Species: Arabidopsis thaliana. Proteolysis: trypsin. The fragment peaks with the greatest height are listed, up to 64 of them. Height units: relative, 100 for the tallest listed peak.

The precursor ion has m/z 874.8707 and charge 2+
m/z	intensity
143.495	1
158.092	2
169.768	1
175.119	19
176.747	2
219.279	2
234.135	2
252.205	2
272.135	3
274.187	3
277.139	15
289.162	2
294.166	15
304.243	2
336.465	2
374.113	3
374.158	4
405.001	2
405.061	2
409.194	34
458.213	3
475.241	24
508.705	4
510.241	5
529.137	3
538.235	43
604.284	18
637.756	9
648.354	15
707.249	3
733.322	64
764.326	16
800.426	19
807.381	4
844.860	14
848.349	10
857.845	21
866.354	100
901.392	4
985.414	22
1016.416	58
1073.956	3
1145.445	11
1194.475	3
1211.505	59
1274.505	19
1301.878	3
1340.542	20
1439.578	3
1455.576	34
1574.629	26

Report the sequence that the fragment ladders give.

Since the precursor at m/z 874.8707 has charge 2+, its neutral mass is 1747.727 Da.

y ions in order from the C-terminus, measured from water plus a proton (19.018):
y1 175.119: +156.101 = R
y2 289.162: +114.043 = N
y3 475.241: +186.079 = W
y4 604.284: +129.043 = E
y5 733.322: +129.038 = E
y6 848.349: +115.027 = D
y7 985.414: +137.065 = H
y9 1211.505: +226.091 = a gap (could be E + P, in either order)
y10 1340.542: +129.037 = E
y11 1455.576: +115.034 = D
Beyond the last y ion, up to the whole peptide (MH+): 293.16 = a gap (could be H + R, in either order)

b series from the N-terminal end, starting value H+ (1.007):
b2 294.166: +293.159 = a gap (could be H + R, in either order)
b3 409.194: +115.028 = D
b4 538.235: +129.041 = E
b6 764.326: +226.091 = a gap (could be E + P, in either order)
b7 901.392: +137.066 = H
b8 1016.416: +115.024 = D
b9 1145.445: +129.029 = E
b10 1274.505: +129.060 = E
b12 1574.629: +300.124 = a gap (could be H + Y, or N + W, in either order)
Last b ion to MH+ minus water: 156.09 = R

That gives <gap 293.159>DE<gap 226.091>HDEEWNR; these steps do not settle the rest.

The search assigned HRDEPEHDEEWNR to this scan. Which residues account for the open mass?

HR accounts for the 293.159 gap (calc. 293.160).
PE accounts for the 226.091 gap (calc. 226.095).
Peptide mass: 1747.730 Da (calculated).

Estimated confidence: 0.99
Fragment annotation: 175.119 y1, 289.162 y2, 475.241 y3, 604.284 y4, 733.322 y5, 848.349 y6, 985.414 y7, 1211.505 y9, 1340.542 y10, 1455.576 y11, 294.166 b2, 409.194 b3, 538.235 b4, 764.326 b6, 901.392 b7, 1016.416 b8, 508.705 b8^2, 1145.445 b9, 1274.505 b10, 637.756 b10^2, 1574.629 b12, 158.092 y1-NH3, 272.135 y2-NH3, 458.213 y3-NH3, 1194.475 y9-NH3, 277.139 b2-NH3, 374.158 b6-NH3^2, 510.241 a4, 866.354 prec-NH3^2